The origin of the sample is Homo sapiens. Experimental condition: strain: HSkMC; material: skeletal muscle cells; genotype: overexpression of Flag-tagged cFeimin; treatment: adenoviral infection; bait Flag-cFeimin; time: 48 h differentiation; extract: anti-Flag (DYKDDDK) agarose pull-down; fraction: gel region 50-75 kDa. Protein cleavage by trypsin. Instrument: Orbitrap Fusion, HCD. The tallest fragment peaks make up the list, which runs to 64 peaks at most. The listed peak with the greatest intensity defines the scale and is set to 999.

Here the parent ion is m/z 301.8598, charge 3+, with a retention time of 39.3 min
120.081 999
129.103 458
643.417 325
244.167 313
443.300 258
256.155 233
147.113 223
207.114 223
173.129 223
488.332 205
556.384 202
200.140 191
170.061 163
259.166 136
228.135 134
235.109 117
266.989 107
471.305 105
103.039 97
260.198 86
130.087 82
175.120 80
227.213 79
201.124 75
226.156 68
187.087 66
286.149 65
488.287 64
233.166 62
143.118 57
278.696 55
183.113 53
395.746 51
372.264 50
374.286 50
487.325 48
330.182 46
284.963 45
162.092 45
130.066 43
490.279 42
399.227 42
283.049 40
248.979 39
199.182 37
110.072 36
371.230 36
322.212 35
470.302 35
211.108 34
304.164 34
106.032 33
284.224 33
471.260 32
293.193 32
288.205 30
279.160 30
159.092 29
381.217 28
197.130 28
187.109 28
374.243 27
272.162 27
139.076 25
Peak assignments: 175.12: y1; 304.16: y2; 643.42: y5; 322.21: y5++; 395.75: y6++; 374.24: b3; 487.33: b4; 286.15: y2-H2O; 233.17: a2; 120.08: F immonium
Peptide call: LFILLER
Match confidence: 85%
Next best: LFGLTKPK, probability 10%
The fragments do not clearly separate these candidates.
Modifications: none | Molecular formula: C44H74N10O10 | Mass error: -1.5 ppm | Backbone bonds with an ion: 6 of 6 | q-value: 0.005 | Protein match: R-spondin-1 (RSPO1, Q2MKA7) | Taxon: Homo sapiens